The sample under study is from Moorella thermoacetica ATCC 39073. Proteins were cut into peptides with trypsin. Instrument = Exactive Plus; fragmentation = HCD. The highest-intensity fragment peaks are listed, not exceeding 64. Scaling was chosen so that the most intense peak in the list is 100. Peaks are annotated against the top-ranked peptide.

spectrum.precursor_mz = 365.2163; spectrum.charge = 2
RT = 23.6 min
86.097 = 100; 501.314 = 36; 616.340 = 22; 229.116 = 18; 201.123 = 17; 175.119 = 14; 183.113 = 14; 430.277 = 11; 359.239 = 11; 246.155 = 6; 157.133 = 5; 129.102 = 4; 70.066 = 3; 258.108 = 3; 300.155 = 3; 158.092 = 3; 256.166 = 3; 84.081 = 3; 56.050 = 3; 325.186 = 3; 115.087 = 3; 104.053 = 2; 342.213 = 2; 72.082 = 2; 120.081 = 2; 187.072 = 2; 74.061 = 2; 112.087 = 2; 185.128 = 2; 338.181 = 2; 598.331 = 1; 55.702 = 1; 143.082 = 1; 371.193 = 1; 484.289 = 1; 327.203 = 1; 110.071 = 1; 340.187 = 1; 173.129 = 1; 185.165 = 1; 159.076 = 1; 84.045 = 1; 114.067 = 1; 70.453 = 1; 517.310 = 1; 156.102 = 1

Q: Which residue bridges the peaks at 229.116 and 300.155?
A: The residue mass of alanine (A) is 71.037, which matches the gap of 71.039.

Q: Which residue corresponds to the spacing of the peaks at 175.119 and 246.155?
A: Between the peaks lies a gap of 71.036, matching alanine (A), for which the residue mass is 71.037.

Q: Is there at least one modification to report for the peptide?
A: No modifications to list.

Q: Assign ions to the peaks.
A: 86.097 = immonium L/I; 112.087 = immonium R-NH3; 115.087 = internal-AA-CO; 143.082 = internal-AA; 157.133 = internal-AL-CO; 158.092 = y1-NH3; 159.076 = internal-DA-CO; 175.119 = y1; 185.128 = internal-AL; 187.072 = internal-DA; 201.123 = a2; 229.116 = b2; 246.155 = y2; 256.166 = internal-AAL; 258.108 = internal-DAA; 300.155 = b3; 327.203 = internal-AALA; 342.213 = y3-NH3; 359.239 = y3; 371.193 = b4; 430.277 = y4; 484.289 = y5-NH3; 501.314 = y5; 598.331 = y6-H2O; 616.340 = y6

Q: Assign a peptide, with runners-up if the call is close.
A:
1. LDAALAR, probability 99%

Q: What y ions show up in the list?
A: y1, y2, y3, y4, y5 and y6.

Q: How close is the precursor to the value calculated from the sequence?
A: The deviation from the calculated m/z of 365.2163 is -0.1 ppm.